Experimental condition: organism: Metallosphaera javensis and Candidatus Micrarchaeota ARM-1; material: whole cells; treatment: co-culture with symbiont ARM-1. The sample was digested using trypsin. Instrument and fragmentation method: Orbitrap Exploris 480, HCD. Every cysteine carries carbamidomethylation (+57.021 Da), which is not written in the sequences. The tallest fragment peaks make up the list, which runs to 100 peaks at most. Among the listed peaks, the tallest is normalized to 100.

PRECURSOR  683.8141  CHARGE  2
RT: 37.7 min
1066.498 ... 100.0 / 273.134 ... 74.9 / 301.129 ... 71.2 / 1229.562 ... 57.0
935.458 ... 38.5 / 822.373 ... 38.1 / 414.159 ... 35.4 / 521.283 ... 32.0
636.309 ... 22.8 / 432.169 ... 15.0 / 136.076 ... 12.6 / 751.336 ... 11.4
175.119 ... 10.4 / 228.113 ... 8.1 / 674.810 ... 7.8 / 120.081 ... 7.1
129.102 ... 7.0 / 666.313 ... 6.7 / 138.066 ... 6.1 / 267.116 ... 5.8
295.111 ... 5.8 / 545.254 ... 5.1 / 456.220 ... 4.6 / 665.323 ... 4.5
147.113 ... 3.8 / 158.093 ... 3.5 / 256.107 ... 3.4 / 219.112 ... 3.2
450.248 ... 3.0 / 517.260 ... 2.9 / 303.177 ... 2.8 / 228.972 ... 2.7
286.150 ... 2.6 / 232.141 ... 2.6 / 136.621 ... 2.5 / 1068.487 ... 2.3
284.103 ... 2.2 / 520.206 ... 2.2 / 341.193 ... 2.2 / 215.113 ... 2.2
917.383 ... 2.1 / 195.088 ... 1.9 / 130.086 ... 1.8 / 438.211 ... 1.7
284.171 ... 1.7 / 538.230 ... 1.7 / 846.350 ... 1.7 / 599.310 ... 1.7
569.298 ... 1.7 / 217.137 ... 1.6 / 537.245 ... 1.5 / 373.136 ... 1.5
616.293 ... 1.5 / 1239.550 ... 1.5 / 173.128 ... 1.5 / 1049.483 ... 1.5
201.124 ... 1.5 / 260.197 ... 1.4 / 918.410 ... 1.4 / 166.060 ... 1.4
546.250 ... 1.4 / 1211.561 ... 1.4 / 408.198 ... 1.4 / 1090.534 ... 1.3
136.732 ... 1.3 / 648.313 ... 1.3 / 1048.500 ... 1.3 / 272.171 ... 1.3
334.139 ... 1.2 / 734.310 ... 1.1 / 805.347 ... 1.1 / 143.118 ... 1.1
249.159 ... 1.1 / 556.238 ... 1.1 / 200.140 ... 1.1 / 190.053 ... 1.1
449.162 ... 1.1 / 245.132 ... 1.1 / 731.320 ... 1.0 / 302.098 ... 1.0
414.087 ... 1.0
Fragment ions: 175.119 -> y1 +R; 232.141 -> y2 +G; 303.177 -> y3 +A; 450.248 -> y4 +F; 521.283 -> y5 +A; 636.309 -> y6 +D; 751.336 -> y7 +D; 822.373 -> y8 +A; 935.458 -> y9 +I; 1066.498 -> y10 +M; 1229.562 -> y11 +Y; 301.129 -> b2 +HY; 432.169 -> b3 +M; 545.254 -> b4 +I; 616.293 -> b5 +A; 731.320 -> b6 +D; 846.350 -> b7 +D; 917.383 -> b8 +A; 158.093 -> y1-NH3; 215.113 -> y2-NH3; 286.150 -> y3-NH3; 734.310 -> y7-NH3; 805.347 -> y8-NH3; 1211.561 -> y11-H2O; 414.159 -> b3-H2O; 273.134 -> a2; 517.260 -> a4; 674.810 -> precursor-H2O²⁺; 217.137 -> internal MI-CO; 219.112 -> internal AF; 245.132 -> internal MI; 267.116 -> internal YM-CO; 295.111 -> internal YM; 302.098 -> internal ADD; 334.139 -> internal DAF; 373.136 -> internal ADDA; 408.198 -> internal YMI; 120.081 -> immonium F; 136.076 -> immonium Y
Call: HYMIADDAFAGR
Probability: 0.99
Chemical formula: C60H87N17O18S | Bond coverage: 11 of 11 | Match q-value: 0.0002 | Neutral mass: 1365.614 Da | Order taken from the database: none